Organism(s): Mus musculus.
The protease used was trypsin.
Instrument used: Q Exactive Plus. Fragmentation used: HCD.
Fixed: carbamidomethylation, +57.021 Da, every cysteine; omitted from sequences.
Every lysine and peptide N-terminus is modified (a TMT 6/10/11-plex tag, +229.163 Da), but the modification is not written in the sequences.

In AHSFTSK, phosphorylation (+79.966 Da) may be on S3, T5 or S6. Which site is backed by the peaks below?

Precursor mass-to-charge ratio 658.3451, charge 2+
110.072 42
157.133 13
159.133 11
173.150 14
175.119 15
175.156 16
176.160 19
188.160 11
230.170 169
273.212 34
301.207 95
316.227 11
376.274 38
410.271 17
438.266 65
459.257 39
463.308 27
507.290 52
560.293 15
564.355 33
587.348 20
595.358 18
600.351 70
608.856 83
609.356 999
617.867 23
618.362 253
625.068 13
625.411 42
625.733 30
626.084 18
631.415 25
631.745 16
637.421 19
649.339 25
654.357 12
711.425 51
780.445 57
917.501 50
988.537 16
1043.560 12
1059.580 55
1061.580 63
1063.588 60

AHS(+79.97)FTSK, with S3 as the site. The fragment evidence, y3 at 564.355 and y4 at 711.425, agrees with S3 but not with T5. Localization to S3 is in line with y2 at 463.308, y3 at 564.355 and y4 at 711.425; localization to S6 is not.

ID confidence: 99%
Explained peaks: [(609.356, "p-H3PO4²⁺"), (230.170, "whole tag"), (301.207, "b1"), (438.266, "b2"), (780.445, "y5-H3PO4"), (507.290, "b3-H3PO4"), (711.425, "y4"), (917.501, "y6-H3PO4"), (110.072, "immonium H"), (459.257, "y6-H3PO4²⁺"), (376.274, "y1"), (273.212, "a1"), (564.355, "y3"), (463.308, "y2"), (649.339, "p-H2O²⁺"), (410.271, "a2"), (654.357, "b4-H3PO4")]